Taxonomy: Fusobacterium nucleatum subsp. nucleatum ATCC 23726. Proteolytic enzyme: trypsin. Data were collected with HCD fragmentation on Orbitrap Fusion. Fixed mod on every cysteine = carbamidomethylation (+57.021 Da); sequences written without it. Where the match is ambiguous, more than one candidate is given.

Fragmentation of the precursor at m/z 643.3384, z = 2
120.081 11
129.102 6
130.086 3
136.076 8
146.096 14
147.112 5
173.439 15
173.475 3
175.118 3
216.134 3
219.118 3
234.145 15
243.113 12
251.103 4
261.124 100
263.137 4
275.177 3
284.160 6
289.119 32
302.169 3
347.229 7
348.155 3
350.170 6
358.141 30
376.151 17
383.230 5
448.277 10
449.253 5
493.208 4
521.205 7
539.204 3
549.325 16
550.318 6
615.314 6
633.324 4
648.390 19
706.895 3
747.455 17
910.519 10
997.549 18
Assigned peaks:
120.081: imm(F)
129.102: y1-H2O
130.086: y1-NH3
136.076: imm(Y)
147.112: y1
216.134: y2-H2O
234.145: y2
251.103: int SY
261.124: a2
263.137: int YV
284.160: int VTT-H2O
289.119: b2
302.169: int VTT
347.229: y3
348.155: a3
350.170: int SYV
358.141: b3-H2O
376.151: b3
448.277: y4
521.205: b4-H2O
539.204: b4
549.325: y5
648.390: y6
747.455: y7
910.519: y8
997.549: y9
Top hit: [+26.0157]-DFSYVVTTISK [85%]
Intensity explained: 81%
Bond coverage: 9 of 10
Protein match: YARHG domain-containing protein (HMPREF0397_1238, D5RDF3)
Organism: Fusobacterium nucleatum
Precursor neutral mass: 1284.662 Da
Order not shown by the fragments: D1-F2